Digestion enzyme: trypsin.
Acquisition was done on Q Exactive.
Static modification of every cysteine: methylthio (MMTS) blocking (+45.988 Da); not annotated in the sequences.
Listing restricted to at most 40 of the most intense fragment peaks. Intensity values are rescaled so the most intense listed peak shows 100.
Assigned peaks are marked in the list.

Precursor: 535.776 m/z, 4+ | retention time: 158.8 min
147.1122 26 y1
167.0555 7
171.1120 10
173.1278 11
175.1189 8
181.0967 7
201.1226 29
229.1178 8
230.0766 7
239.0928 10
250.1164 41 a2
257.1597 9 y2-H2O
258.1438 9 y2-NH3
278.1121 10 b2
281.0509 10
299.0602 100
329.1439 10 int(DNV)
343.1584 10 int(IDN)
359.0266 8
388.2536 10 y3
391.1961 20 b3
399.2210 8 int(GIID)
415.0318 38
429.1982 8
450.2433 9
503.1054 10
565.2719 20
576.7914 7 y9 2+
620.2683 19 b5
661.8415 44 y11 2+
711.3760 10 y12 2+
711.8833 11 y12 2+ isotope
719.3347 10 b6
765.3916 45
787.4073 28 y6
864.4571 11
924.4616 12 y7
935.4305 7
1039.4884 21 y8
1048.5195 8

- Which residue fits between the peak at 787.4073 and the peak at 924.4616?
  The gap equals 137.0543 and corresponds to histidine (H), which has a residue mass of 137.0589.

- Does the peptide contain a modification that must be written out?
  No, none.

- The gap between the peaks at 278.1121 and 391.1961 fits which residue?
  The peaks are 113.0840 apart, matching leucine or isoleucine (L/I) with residue mass 113.0841.

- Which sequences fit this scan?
  NYIDNVVGIIDHHFDLQK [0.99]

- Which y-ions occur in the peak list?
  y1, y3, y6, y7, y8, y9, y11 and y12.

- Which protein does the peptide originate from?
  Polyphosphatase (PPX1, P38698), residues 137 to 154.

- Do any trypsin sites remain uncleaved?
  Missed sites: 0.

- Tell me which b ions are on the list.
  b2, b3, b5 and b6.